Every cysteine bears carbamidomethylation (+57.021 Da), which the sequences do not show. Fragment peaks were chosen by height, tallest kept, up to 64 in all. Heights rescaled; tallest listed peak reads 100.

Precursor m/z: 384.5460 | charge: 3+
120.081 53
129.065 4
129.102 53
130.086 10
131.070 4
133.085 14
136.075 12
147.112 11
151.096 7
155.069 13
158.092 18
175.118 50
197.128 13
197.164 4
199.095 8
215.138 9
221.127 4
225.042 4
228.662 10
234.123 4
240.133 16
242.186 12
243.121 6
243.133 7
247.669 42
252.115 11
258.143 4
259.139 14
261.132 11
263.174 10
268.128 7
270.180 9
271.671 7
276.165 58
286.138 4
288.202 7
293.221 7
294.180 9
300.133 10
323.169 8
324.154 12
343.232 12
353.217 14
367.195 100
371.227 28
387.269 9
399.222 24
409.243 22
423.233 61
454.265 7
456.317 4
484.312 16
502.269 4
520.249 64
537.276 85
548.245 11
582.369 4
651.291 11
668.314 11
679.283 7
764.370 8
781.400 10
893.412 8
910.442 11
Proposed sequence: LKELMNFTR
Confidence in the match: firm
PTMs: none; Error: -0.6 ppm; Share of listed intensity explained: 53%; Cleavages seen: 7 of 8; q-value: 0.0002; Species: Saccharomyces cerevisiae; Stretches of unproven order: L1-K2
Peak identities: imm(F) 120.081, y1-NH3 158.092, y1 175.118, internal-EL-CO 215.138, internal-KE-H2O 240.133, b2 242.186, internal-EL 243.133, internal-KE 258.143, y2-NH3 259.139, y2 276.165, a3 343.232, b3-H2O 353.217, b3 371.227, y3 423.233, a4 456.317, b4 484.312, internal-KELM 502.269, y4-NH3 520.249, y4 537.276, y5-NH3 651.291, y5 668.314, y6-NH3 764.370, y6 781.400, y7-NH3 893.412, y7 910.442

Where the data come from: Sample source (organism): Saccharomyces cerevisiae. Experimental condition: strain: BY4742 derivative; material: purified oligosaccharyltransferase complex; genotype: OST3 complex only (ost6 deletion, OST3 overexpression, OST4-1D4 tag); extract: tryptic peptides, EndoH deglycosylated. The peptides result from digestion with trypsin. Mass spectrometer Q Exactive, fragmentation HCD.